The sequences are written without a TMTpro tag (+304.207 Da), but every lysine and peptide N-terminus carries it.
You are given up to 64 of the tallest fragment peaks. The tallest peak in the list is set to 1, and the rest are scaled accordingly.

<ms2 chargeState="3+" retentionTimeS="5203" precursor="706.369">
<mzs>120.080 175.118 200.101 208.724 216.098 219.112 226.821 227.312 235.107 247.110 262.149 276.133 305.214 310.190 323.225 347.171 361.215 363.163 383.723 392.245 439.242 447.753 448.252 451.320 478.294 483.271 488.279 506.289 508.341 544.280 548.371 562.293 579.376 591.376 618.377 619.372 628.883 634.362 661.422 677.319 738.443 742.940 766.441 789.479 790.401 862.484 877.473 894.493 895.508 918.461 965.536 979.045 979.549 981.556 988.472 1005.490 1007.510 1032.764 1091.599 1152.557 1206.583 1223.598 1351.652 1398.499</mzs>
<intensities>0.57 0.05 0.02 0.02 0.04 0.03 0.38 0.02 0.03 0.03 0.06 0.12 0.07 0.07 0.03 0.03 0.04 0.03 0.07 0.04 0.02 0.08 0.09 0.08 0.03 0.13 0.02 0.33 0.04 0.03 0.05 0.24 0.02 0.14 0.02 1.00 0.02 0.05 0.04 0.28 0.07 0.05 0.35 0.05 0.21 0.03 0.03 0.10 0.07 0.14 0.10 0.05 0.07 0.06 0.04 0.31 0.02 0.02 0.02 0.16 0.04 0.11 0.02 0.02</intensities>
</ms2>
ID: SNLFQAFSQIDNSVSR
Match probability: 99%
Modifications: only the fixed ones | Elemental formula: C86[13C]7H146N24[15N]2O30 | Explained intensity: 75% | Backbone bonds with an ion: 15 of 15 | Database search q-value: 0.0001
What each peak is: 120.08 = immonium F, 175.12 = y1, 200.10 = int. QA, 216.10 = int. SQ, 219.11 = int. AF, 235.11 = int. FS, 262.15 = y2, 276.13 = int. FQ, 305.21 = whole tag, 347.17 = int. FQA, 361.22 = y3, 363.16 = int. FSQ, 392.25 = b1, 448.25 = y4, 478.29 = a2, 488.28 = b2-H2O, 506.29 = b2, 544.28 = y5-H2O, 562.29 = y5, 591.38 = a3, 619.37 = b3, 677.32 = y6, 738.44 = a4, 766.44 = b4, 790.40 = y7, 877.47 = b5-NH3, 894.49 = b5, 918.46 = y8, 965.54 = b6, 988.47 = y9-NH3, 1005.49 = y9, 1152.56 = y10, 1206.58 = y11-NH3, 1223.60 = y11, 1351.65 = y12

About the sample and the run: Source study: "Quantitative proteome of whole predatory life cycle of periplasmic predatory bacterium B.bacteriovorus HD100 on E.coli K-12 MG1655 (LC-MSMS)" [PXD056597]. This one is from Bdellovibrio bacteriovorus HD100. Recorded for this sample: strain: HD100 and K-12 MG1655; material: cell pellet; genotype: wild type; medium: Ca/HEPES buffer. For digestion, trypsin was used. Which instrument? Orbitrap Fusion Lumos.